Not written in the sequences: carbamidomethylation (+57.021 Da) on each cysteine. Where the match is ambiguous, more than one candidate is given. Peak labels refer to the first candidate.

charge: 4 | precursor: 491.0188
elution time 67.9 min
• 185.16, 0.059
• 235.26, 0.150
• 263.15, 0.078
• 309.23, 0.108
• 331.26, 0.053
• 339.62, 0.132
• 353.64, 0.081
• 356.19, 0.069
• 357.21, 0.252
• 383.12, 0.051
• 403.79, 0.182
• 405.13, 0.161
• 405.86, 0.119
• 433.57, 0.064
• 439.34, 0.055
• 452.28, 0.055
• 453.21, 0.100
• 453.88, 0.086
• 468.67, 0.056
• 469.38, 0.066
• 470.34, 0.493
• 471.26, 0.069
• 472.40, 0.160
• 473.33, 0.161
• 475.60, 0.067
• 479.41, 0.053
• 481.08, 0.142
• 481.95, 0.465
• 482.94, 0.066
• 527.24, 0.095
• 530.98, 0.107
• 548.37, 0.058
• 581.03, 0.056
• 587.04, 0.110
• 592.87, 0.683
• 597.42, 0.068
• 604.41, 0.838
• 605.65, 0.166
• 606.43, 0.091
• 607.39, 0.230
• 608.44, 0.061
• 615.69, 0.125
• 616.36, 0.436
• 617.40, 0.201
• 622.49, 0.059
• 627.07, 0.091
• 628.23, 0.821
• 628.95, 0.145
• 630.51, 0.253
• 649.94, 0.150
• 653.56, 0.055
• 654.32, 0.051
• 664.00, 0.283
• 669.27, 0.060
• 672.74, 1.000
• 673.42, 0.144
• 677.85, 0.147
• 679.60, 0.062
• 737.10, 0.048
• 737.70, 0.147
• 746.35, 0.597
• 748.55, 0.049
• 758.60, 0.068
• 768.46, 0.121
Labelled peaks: 357.21 = y3; 470.34 = y4; 309.23 = y5^2; 628.23 = y10^2; 677.85 = y11^2; 185.16 = b2; 607.39 = b6; 353.64 = b7^2; 616.36 = b11^2; 672.74 = b12^2; 746.35 = b13^2; 453.21 = y4-17; 664.00 = b12-18^2; 471.26 = y4 isotope; 608.44 = b6 isotope
Peptide call: ALK(+8)DNGVDR(+10)EDLFITTK(+8) 99%
Mods: a heavy SILAC label on K3, a heavy SILAC label on R9 and a heavy SILAC label on K17
Molecular formula: C66[13C]18H139N15[15N]8O29
Precursor error: -0.8 ppm
Cleavages seen: 7 of 16
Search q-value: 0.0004
Measured neutral mass: 1960.046 Da

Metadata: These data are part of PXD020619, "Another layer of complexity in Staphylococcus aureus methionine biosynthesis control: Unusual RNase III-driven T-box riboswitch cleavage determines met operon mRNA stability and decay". Taxon: Staphylococcus aureus subsp. aureus str. Newman. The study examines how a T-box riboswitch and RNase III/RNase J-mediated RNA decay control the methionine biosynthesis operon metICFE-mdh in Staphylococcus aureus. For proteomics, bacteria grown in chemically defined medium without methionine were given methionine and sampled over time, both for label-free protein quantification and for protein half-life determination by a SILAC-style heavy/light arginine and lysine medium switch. The digestion used trypsin. Fragmentation was carried out by CID. MS2 resolution: low (0.5 m/z tolerance).